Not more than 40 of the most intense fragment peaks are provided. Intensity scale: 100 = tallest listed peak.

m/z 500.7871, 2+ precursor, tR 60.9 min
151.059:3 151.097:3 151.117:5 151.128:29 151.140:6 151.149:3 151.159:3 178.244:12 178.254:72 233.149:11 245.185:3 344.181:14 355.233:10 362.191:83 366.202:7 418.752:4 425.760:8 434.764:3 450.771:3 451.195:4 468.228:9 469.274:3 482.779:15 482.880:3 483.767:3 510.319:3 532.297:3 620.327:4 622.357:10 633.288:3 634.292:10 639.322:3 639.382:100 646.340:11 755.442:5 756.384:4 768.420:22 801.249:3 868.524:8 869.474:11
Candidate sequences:
1. ILQNGLETL, 99%
Modified residues: none
Backbone bonds with an ion: 5 of 8
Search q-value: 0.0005
Source protein: Kelch-like protein 6 (KLHL6, Q8WZ60)
Organism: Homo sapiens
Neutral mass: 999.560 Da
Peak labels:
* 233.15 = y2
* 362.19 = y3
* 532.30 = y5
* 646.34 = y6
* 355.23 = b3
* 469.27 = b4
* 639.38 = b6
* 768.42 = b7
* 869.47 = b8
* 344.18 = y3-H2O
* 756.38 = y7-H2O
* 622.36 = b6-NH3

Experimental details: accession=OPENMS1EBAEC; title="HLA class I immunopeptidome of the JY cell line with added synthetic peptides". The biological material was derived from Homo sapiens. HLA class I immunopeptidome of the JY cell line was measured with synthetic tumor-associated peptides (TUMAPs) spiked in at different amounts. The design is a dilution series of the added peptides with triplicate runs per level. Digestion enzyme: none used. The peptide ions were fragmented by CID.